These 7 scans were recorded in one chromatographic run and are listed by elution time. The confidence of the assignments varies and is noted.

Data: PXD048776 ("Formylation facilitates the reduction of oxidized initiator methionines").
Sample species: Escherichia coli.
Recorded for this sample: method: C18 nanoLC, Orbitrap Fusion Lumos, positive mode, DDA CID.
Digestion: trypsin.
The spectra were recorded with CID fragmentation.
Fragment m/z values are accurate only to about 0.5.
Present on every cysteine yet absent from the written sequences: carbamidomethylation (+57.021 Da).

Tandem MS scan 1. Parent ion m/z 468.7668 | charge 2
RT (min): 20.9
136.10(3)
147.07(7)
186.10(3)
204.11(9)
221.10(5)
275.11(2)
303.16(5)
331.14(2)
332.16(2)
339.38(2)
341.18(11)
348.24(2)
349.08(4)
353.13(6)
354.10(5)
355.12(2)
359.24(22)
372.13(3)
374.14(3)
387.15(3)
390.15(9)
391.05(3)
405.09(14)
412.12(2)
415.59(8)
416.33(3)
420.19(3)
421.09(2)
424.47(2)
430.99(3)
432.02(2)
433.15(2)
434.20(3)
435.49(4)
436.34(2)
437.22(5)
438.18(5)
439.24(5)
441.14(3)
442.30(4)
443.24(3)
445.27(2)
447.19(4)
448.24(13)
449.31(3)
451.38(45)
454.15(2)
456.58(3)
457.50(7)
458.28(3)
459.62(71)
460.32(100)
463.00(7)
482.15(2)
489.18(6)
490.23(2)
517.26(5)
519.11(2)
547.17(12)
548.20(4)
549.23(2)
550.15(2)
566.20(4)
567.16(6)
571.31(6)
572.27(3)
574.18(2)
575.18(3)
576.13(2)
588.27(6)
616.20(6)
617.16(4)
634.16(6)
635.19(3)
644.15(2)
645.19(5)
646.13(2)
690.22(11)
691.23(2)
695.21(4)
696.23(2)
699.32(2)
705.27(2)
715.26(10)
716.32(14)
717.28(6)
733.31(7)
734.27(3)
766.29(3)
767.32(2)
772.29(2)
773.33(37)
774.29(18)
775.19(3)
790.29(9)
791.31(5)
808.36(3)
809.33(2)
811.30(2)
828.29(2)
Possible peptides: {"[Delta:H(2)C(2)]-HGQVVSVGK": 0.85}
Matched intensity: 42%
Observed mass: 935.519 Da
Interpreted peaks: 147.07 is y1 | 204.11 is y2 | 303.16 is y3 | 390.15 is y4 | 489.18 is y5 | 588.27 is y6 | 716.32 is y7 | 773.33 is y8 | 221.10 is b2 | 349.08 is b3 | 448.24 is b4 | 547.17 is b5 | 634.16 is b6 | 733.31 is b7 | 790.29 is b8 | 372.13 is y4-H2O | 699.32 is y7-NH3 | 331.14 is b3-H2O | 616.20 is b6-H2O | 715.26 is b7-H2O | 772.29 is b8-H2O | 136.10 is a1 | 459.62 is prec-H2O 2+ | 391.05 is y4 iso1 | 449.31 is b4 iso1 | 490.23 is y5 iso1 | 548.20 is b5 iso1 | 635.19 is b6 iso1 | 717.28 is y7 iso1 | 734.27 is b7 iso1 | 774.29 is y8 iso1 | 791.31 is b8 iso1

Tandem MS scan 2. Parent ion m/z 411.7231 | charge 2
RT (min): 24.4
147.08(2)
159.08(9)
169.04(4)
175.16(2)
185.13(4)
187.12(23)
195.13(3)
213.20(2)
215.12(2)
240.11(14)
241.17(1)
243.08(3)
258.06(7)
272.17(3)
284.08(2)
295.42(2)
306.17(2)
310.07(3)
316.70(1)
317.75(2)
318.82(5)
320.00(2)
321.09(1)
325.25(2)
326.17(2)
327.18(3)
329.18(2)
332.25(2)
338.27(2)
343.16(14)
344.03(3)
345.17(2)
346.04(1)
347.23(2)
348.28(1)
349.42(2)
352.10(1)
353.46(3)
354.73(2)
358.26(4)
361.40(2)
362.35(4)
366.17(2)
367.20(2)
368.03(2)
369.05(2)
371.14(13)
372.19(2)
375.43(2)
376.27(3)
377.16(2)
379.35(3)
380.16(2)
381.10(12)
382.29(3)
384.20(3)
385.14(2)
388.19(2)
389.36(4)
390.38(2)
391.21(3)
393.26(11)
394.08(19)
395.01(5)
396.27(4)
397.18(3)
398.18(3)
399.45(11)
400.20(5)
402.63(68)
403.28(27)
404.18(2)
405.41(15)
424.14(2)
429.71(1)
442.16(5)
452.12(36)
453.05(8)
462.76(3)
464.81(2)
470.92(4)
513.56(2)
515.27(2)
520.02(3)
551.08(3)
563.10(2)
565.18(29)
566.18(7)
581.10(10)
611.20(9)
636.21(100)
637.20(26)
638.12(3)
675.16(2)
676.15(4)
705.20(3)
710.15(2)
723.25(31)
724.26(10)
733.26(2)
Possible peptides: {"VSAIAAM[Dioxidation]K": 0.90}
Matched intensity: 61%
Observed mass: 821.432 Da
Interpreted peaks: 147.08 is y1 | 310.07 is y2 | 381.10 is y3 | 452.12 is y4 | 565.18 is y5 | 636.21 is y6 | 723.25 is y7 | 187.12 is b2 | 258.06 is b3 | 371.14 is b4 | 442.16 is b5 | 676.15 is b7 | 169.04 is b2-H2O | 240.11 is b3-H2O | 159.08 is a2 | 343.16 is a4 | 402.63 is prec-H2O 2+ | 372.19 is b4 iso1 | 382.29 is y3 iso1 | 453.05 is y4 iso1 | 566.18 is y5 iso1 | 637.20 is y6 iso1 | 724.26 is y7 iso1

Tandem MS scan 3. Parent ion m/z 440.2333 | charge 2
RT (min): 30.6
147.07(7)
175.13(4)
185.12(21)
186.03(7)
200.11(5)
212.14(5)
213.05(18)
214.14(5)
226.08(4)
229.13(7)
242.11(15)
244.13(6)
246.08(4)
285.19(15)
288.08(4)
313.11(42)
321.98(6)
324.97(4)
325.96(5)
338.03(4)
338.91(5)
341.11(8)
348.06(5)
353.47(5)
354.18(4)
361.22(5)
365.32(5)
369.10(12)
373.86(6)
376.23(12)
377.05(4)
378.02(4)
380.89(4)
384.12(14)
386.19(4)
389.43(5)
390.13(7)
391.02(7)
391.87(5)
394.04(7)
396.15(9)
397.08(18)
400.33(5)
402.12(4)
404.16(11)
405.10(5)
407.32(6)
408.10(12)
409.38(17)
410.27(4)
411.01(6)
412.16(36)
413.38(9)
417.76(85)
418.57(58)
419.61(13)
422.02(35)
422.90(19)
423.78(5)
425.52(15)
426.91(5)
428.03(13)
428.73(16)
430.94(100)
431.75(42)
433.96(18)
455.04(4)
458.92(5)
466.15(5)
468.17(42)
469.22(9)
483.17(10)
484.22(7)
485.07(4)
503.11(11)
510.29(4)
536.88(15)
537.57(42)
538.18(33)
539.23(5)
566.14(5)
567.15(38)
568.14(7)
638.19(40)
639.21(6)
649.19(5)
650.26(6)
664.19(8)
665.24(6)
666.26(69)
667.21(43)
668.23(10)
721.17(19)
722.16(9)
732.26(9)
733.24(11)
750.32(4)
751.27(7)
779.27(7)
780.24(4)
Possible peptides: {"AGLAVASM[Dioxidation]K": 0.90}
Matched intensity: 29%
Observed mass: 878.452 Da
Interpreted peaks: 147.07 is y1 | 397.08 is y3 | 468.17 is y4 | 567.15 is y5 | 638.19 is y6 | 751.27 is y7 | 376.23 is y7 2+ | 242.11 is b3 | 313.11 is b4 | 412.16 is b5 | 483.17 is b6 | 733.24 is b8 | 430.94 is prec-H2O 2+ | 469.22 is y4 iso1 | 568.14 is y5 iso1 | 639.21 is y6 iso1

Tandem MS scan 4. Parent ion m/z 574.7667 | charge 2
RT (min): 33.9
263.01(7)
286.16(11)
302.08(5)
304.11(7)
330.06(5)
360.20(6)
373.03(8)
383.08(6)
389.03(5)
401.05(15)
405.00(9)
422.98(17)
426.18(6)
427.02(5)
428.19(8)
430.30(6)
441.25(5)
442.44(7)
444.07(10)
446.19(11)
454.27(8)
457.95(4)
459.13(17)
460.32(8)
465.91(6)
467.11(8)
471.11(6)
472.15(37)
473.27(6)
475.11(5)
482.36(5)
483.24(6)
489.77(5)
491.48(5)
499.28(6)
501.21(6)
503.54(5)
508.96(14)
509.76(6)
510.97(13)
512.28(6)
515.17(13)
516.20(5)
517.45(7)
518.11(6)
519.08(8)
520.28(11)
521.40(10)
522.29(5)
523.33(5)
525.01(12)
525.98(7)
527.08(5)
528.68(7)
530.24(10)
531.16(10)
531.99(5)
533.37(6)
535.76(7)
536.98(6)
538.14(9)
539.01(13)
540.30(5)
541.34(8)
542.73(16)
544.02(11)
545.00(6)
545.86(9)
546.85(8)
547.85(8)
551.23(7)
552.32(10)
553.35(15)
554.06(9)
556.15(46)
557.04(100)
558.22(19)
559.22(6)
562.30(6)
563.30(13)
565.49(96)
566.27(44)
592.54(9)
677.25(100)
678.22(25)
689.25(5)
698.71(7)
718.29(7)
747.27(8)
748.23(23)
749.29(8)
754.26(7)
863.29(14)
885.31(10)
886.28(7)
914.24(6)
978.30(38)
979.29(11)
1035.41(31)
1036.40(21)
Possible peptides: {"VADDAP[Oxidation]LM[Oxidation]ER": 0.60}
Observed mass: 1147.519 Da
Interpreted peaks: 304.11 is y2 | 677.25 is y5 | 748.23 is y6 | 863.29 is y7 | 978.30 is y8 | 286.16 is b3 | 401.05 is b4 | 472.15 is b5 | 383.08 is b4-H2O | 373.03 is a4 | 444.07 is a5 | 565.49 is prec-H2O 2+ | 473.27 is b5 iso1 | 678.22 is y5 iso1 | 749.29 is y6 iso1 | 979.29 is y8 iso1

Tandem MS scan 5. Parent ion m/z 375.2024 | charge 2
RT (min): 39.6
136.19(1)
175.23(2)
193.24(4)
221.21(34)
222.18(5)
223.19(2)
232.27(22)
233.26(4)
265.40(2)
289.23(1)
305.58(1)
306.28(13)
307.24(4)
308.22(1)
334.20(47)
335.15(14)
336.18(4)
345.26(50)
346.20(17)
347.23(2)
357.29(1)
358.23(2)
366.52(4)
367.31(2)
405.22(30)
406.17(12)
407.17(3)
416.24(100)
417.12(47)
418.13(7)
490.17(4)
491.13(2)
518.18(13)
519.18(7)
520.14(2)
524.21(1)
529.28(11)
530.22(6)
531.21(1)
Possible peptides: {"M[Dioxidation]GLALGR": 0.90}
Matched intensity: 69%
Observed mass: 748.390 Da
Interpreted peaks: 232.27 is y2 | 345.26 is y3 | 416.24 is y4 | 529.28 is y5 | 221.21 is b2 | 334.20 is b3 | 405.22 is b4 | 518.18 is b5 | 193.24 is a2 | 306.28 is a3 | 406.17 is b4 iso1

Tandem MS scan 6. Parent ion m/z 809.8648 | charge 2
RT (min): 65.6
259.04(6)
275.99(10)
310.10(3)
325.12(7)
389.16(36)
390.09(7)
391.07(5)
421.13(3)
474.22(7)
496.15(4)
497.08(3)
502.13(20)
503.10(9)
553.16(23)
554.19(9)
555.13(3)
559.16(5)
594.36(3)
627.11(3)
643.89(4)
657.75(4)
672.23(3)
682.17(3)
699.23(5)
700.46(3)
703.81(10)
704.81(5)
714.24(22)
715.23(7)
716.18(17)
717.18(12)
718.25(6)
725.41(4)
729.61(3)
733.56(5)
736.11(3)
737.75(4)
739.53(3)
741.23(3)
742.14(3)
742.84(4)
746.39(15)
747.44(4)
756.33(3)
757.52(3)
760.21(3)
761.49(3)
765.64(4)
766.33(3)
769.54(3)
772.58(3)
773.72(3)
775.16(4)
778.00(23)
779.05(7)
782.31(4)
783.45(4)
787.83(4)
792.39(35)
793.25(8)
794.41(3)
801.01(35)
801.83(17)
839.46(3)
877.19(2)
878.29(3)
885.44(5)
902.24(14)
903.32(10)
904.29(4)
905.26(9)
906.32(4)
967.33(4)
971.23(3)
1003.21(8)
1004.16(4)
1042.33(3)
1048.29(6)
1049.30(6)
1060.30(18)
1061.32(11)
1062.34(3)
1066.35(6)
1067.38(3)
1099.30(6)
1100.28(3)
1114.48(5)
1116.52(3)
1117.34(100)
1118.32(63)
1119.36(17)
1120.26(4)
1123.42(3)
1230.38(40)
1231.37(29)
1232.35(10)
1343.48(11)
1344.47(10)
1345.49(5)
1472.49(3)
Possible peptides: {"M[Oxidation]QLIGGTWYGGEM[Dioxidation]K": 0.90}
Matched intensity: 58%
Observed mass: 1617.715 Da
Interpreted peaks: 310.10 is y2 | 496.15 is y4 | 553.16 is y5 | 716.18 is y6 | 902.24 is y7 | 1003.21 is y8 | 1060.30 is y9 | 1117.34 is y10 | 1230.38 is y11 | 1343.48 is y12 | 672.23 is y12 2+ | 275.99 is b2 | 389.16 is b3 | 502.13 is b4 | 559.16 is b5 | 1066.35 is b9 | 1123.42 is b10 | 1472.49 is b13 | 421.13 is y3-H2O | 1042.33 is y9-H2O | 1099.30 is y10-H2O | 259.04 is b2-NH3 | 1048.29 is b9-H2O | 1049.30 is b9-NH3 | 474.22 is a4 | 801.01 is prec-H2O 2+ | 390.09 is b3 iso1 | 503.10 is b4 iso1 | 554.19 is y5 iso1 | 1004.16 is y8 iso1 | 1061.32 is y9 iso1 | 1067.38 is b9 iso1 | 1118.32 is y10 iso1 | 1231.37 is y11 iso1 | 1344.47 is y12 iso1

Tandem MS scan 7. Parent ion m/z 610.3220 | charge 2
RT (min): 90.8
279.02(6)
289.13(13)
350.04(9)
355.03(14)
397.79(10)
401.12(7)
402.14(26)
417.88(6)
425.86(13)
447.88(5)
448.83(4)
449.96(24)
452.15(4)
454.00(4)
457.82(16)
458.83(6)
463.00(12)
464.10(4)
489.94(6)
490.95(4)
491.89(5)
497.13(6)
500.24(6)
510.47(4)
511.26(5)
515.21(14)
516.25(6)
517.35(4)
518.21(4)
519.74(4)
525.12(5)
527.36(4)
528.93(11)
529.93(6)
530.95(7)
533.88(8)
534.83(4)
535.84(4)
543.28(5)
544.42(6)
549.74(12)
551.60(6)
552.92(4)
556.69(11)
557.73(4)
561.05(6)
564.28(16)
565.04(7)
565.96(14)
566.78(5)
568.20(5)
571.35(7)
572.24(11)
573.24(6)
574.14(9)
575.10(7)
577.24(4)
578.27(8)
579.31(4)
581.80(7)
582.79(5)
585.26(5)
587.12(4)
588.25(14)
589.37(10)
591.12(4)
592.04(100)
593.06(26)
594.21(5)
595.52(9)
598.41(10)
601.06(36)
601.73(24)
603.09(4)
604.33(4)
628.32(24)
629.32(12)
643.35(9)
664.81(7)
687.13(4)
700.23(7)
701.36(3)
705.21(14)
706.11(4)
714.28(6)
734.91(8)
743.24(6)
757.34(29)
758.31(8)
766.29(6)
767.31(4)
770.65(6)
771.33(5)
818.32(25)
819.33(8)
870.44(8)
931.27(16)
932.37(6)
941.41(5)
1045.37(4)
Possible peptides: {"M[Dioxidation]DALELLINR": 0.85}
Matched intensity: 46%
Observed mass: 1218.629 Da
Interpreted peaks: 289.13 is y2 | 402.14 is y3 | 515.21 is y4 | 628.32 is y5 | 757.34 is y6 | 870.44 is y7 | 941.41 is y8 | 528.93 is y9 2+ | 279.02 is b2 | 350.04 is b3 | 463.00 is b4 | 592.04 is b5 | 705.21 is b6 | 818.32 is b7 | 931.27 is b8 | 1045.37 is b9 | 574.14 is b5-H2O | 687.13 is b6-H2O | 601.06 is prec-H2O 2+ | 464.10 is b4 iso1 | 516.25 is y4 iso1 | 593.06 is b5 iso1 | 629.32 is y5 iso1 | 706.11 is b6 iso1 | 758.31 is y6 iso1 | 819.33 is b7 iso1 | 932.37 is b8 iso1